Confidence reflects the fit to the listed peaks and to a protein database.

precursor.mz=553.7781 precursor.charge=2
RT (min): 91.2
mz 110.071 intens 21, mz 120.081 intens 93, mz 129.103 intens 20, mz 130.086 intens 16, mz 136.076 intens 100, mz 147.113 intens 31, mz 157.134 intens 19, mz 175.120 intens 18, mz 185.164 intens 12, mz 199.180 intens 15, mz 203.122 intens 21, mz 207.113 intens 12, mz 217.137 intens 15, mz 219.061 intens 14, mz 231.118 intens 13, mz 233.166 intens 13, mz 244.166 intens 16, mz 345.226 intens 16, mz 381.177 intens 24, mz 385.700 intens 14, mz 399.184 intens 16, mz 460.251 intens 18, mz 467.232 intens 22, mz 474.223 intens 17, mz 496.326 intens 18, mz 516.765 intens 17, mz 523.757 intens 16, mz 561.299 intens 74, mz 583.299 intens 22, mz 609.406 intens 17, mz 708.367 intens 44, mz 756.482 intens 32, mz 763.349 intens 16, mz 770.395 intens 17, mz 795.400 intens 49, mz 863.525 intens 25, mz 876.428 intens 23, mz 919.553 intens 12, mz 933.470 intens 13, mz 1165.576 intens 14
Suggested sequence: (pyro)-QSISFTDGLR 99%
Mods: cyclisation to pyroglutamate on the N-terminus | Chemical formula: C48H75N13O17 | Calculated mass: 1105.5404 Da | Precursor error: +1.1 ppm | Matched intensity: 36%
Assigned peaks:
* 120.081 = Imm-F
* 175.120 = y1
* 345.226 = y3
* 381.177 = b4-H2O
* 399.184 = b4
* 460.251 = y4
* 561.299 = y5
* 708.367 = y6
* 795.400 = y7

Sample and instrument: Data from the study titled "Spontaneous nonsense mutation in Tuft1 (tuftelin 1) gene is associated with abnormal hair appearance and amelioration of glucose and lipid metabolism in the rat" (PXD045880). Source organism: Rattus norvegicus. Recorded for this sample: strain: BXH6 recombinant inbred; material: liver; genotype: Tuft1 nonsense mutant. Digestion was done with trypsin. Acquisition details: instrument Orbitrap Exploris 480, fragmentation HCD.